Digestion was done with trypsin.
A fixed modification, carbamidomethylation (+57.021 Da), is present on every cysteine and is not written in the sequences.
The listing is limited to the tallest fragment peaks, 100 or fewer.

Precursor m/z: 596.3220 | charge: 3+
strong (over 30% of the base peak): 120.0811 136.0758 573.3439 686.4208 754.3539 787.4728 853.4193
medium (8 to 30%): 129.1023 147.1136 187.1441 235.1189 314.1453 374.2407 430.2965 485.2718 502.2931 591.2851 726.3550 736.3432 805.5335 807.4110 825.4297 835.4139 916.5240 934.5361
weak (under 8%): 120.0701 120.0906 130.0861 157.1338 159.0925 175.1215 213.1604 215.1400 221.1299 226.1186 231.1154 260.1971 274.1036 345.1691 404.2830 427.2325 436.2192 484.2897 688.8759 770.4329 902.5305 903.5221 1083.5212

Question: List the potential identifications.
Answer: HPQLDYVFTLAQNLK
How sure: 99%

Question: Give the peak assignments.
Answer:
- y1, 147.1136
- y2, 260.1971
- y3, 374.2407
- y4, 502.2931
- y5, 573.3439
- y6, 686.4208
- y7, 787.4728
- y8, 934.5361
- b2, 235.1189
- b5, 591.2851
- b6, 754.3539
- b7, 853.4193
- y1-H2O, 129.1023
- y1-NH3, 130.0861
- y4-H2O, 484.2897
- y4-NH3, 485.2718
- y7-NH3, 770.4329
- y8-H2O, 916.5240
- b3-H2O, 345.1691
- b6-H2O, 736.3432
- b7-H2O, 835.4139
- b9-H2O, 1083.5212
- a6, 726.3550
- a7, 825.4297
- internal-TL-CO, 187.1441
- internal-TL, 215.1400
- internal-PQ, 226.1186
- internal-AQN, 314.1453
- internal-LAQN, 427.2325
- immonium F, 120.0811
- immonium Y, 136.0758

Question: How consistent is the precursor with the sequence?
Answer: Computed m/z 596.3211, giving +1.6 ppm error.

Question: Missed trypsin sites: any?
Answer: None present.

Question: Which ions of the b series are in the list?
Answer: b2, b5, b6 and b7.